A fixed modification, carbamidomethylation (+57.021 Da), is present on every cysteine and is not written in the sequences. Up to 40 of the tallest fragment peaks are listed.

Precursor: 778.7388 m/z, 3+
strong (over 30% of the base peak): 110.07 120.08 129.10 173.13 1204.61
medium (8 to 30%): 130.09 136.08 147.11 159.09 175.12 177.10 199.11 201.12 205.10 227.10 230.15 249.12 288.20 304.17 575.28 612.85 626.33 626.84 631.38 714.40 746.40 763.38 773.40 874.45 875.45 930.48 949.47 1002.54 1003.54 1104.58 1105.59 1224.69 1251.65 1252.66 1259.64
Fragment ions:
* 147.11 = y1
* 1204.61 = y10
* 773.40 = b7
* 874.45 = b8
* 1002.54 = b9
* 129.10 = y1-H2O
* 130.09 = y1-NH3
* 930.48 = y16-NH3++
* 120.08 = imm(F)
Likeliest peptide: KLSEDSLTKQPEEVFDVLEK
Assignment confidence: 0.90
Modified residues: none; Theoretical neutral mass: 2333.2002 Da; Precursor mass error: -2.4 ppm; Bonds covered: 5 of 19; Protein: Serine/threonine-protein kinase 3 (Stk3, Q9JI10); Taxon: Mus musculus; Precursor neutral mass: 2333.195 Da; Residues whose order the peaks leave open: K1-L7, P11-E19

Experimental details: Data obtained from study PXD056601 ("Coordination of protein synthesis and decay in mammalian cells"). The sample was sourced from Mus musculus. Protease used: trypsin. Instrument: Orbitrap Exploris 480; fragmentation: HCD.